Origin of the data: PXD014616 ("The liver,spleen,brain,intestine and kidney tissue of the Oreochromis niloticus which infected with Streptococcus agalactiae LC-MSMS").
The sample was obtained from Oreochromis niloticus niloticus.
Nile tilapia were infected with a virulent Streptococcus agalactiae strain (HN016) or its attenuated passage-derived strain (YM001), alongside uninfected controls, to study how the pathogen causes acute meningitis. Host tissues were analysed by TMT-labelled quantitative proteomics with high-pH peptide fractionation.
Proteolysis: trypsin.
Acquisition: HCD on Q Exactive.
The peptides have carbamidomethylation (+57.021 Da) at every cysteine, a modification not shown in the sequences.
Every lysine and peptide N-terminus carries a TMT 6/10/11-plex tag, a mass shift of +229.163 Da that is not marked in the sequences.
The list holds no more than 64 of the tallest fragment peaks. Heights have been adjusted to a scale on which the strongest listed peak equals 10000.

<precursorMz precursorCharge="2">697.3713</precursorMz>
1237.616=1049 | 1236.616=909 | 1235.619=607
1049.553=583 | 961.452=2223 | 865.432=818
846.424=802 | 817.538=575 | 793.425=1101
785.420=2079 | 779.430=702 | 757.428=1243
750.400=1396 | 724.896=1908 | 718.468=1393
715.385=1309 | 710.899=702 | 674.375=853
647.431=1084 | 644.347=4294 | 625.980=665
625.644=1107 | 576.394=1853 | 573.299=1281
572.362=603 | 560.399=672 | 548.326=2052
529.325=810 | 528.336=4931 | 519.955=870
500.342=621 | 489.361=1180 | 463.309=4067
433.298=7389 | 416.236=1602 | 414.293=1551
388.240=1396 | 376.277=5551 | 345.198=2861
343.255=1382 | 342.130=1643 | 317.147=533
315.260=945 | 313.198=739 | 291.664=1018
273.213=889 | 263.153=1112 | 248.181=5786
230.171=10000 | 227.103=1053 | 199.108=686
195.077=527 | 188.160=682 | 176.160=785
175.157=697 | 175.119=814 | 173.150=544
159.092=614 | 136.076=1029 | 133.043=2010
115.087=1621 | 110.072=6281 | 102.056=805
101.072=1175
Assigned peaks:
y1 376.277
y2 433.298
y3 548.326
y5 750.400
y6 865.432
y8 1049.553
b1 345.198
b2 416.236
b3 529.325
b4 644.347
b5 715.385
b6 846.424
b7 961.452
a2 388.240
intact tag 230.171
Best hit: DALDAMN[+0.9840]GK
Assignment confidence: good, 90%
Calculated monoisotopic mass: 1392.7325 Da | Mass error: -3.2 ppm | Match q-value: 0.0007 | Source protein: Cold inducible RNA binding protein a (cirbpa, I3JV94) | Position in protein: 61-69